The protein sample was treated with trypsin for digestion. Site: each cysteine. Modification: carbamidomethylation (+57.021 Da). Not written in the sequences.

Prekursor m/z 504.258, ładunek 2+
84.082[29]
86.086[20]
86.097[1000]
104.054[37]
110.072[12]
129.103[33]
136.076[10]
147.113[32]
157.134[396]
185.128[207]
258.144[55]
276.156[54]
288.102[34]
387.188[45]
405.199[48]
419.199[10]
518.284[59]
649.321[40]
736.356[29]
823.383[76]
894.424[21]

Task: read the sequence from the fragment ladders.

The precursor, m/z 504.258 with charge state 2+, has neutral mass 1006.501 Da.

y-ion ladder, read starting at the C-terminus, from H2O plus a proton (19.018):
y1 147.113: +128.095 = K
y2 276.156: +129.043 = E
y3 405.199: +129.043 = E
y4 518.284: +113.085 = L/I
y5 649.321: +131.037 = M
y6 736.356: +87.035 = S
y7 823.383: +87.027 = S
y8 894.424: +71.041 = A
Difference between MH+ and the last y ion: 113.08 = L/I

Assigned peptide IASSMLEEK, theoretical mass 1006.500 Da. Telling L from I takes more than these masses.

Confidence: almost certain
Explained peaks:
* 84.082 = K-NH3 immonium
* 86.097 = L/I immonium
* 104.054 = M immonium
* 129.103 = y1-H2O+
* 147.113 = y1+
* 157.134 = a2+
* 185.128 = b2+
* 258.144 = y2-H2O+
* 276.156 = y2+
* 387.188 = y3-H2O+
* 405.199 = y3+
* 419.199 = int(SSML)
* 518.284 = y4+
* 649.321 = y5+
* 736.356 = y6+
* 823.383 = y7+
* 894.424 = y8+